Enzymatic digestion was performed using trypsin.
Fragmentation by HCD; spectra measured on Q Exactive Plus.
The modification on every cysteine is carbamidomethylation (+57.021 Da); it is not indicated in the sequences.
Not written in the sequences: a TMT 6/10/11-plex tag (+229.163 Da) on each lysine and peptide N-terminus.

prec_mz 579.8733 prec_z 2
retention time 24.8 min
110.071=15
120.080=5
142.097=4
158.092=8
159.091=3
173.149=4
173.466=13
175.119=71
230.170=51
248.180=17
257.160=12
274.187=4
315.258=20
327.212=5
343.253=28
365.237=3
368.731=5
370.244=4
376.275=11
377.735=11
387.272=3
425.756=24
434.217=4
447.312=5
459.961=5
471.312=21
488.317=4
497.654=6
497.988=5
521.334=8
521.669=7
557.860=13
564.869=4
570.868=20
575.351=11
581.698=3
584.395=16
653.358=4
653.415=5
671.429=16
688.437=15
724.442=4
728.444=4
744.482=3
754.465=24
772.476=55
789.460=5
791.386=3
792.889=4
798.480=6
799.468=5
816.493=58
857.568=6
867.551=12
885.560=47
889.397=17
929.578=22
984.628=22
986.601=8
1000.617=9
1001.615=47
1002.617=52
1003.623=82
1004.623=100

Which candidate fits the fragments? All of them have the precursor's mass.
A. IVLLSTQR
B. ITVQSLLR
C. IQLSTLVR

Option C. Matches among the b and y ions: 4 for A, 6 for B and 14 for C.

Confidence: almost certain
Interpreted peaks: y1 (175.119), y2 (274.187), y3 (387.272), y4 (488.317), y5 (575.351), y6 (688.437), y7 (816.493), b1 (343.253), b2 (471.312), b3 (584.395), b4 (671.429), b5 (772.476), b6 (885.560), b7 (984.628), y1-NH3 (158.092), y2-NH3 (257.160), y3-NH3 (370.244), y7-H2O (798.480), y7-NH3 (799.468), b4-H2O (653.415), b5-H2O (754.465), b6-H2O (867.551), a1 (315.258), a5 (744.482), a6 (857.568), precursor-H2O++ (570.868), tag ion (230.170)